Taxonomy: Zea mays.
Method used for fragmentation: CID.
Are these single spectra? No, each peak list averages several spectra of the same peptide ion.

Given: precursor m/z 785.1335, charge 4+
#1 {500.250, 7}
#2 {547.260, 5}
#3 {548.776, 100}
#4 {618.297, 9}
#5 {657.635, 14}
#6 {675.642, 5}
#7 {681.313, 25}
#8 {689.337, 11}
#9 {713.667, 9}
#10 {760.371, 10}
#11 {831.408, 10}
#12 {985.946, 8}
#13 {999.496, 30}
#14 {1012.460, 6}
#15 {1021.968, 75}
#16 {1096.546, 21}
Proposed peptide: KEEEKKEEEDKPAAEEAAPPAAAAAAAEEK (good, 90%)
Mods: none
Chemical formula: C132H213N35O53
Monoisotopic mass: 3136.5048 Da
Share of listed intensity explained: 75%
Bonds covered: 8 of 29
Order not fixed by the main ion series: K1-A17, P20-A21, A26-K30
Interpreted peaks: y11(2+) (500.250) | y5 (547.260) | y12(2+) (548.776) | y6 (618.297) | b17(3+) (657.635) | b18(3+) (681.313) | y7 (689.337) | b19(3+) (713.667) | y8 (760.371) | y9 (831.408) | b17(2+) (985.946) | y11 (999.496) | y12 (1096.546)